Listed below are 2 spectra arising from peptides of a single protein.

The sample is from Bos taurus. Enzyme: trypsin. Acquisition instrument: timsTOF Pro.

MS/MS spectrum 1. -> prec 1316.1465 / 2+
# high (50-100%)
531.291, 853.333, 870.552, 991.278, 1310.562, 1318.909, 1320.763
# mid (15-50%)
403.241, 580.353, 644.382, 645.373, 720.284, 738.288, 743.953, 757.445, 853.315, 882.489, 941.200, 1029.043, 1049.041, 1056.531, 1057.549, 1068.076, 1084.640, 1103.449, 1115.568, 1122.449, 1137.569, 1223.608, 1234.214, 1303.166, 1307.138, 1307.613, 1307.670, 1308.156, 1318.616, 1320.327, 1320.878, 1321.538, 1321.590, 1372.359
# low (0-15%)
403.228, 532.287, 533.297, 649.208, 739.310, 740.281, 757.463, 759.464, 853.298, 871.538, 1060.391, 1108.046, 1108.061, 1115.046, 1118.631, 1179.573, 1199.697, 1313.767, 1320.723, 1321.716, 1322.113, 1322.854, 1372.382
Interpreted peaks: y3+ +LDR = 403.228, y4+ +Q = 531.291, y5+ +L = 644.382, y6+ +L = 757.463, y7+ +L = 870.552, y9+ +DV = 1084.640, y17++ = 1029.043, y18++ +G = 1057.549, y19++ +N[Deamidated] = 1115.046, y20++ +E = 1179.573, b7+ = 738.288, b8+ +D = 853.315, y18-NH3++ = 1049.041, b7-H2O+ = 720.284, parent-H2O++ = 1307.138, parent-NH3++ = 1307.613
Best hit: SVSEN[Deamidated]GYDPQQNLNDVLLLQLDR
Chance of being right: 0.90
Alternative assignments: none found

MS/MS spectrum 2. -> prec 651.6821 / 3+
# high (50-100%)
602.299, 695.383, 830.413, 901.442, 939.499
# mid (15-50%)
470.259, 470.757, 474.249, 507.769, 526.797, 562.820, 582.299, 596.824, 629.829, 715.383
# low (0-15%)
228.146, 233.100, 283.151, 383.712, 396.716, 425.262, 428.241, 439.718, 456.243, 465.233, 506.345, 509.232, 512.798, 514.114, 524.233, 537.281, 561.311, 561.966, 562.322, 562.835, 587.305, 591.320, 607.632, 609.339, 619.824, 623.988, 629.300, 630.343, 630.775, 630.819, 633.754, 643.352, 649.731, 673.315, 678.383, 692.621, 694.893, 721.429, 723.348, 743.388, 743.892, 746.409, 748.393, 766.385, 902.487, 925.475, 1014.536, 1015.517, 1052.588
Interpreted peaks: y5+ = 602.299, y6+ +I = 715.383, y7+ +S[Formyl] = 830.413, y8+ +A = 901.442, y9+ +L = 1014.536, y9++ = 507.769, y11++ +PF = 629.829, b2+ +AR = 228.146, b5+ +PQE = 582.299, b6+ +L = 695.383, b7++ +P = 396.716, b8+ +F = 939.499, b8++ = 470.259, b9+ +L = 1052.588, b9++ = 526.797, b10++ +A = 562.322, b11++ +S[Formyl] = 619.824, b8++ iso1 = 470.757
Best hit: ARPQELPFLAS[Formyl]IQNQGR
Chance of being right: 0.90
Alternative assignments: none found

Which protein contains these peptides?
Azurocidin (AZU1, A0AAA9RU90).

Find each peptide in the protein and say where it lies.
ARPQELPFLASIQNQGR (239-255), SVSENGYDPQQNLNDVLLLQLDR (306-328).

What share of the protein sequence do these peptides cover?
40 of 452 amino acid residues (9%).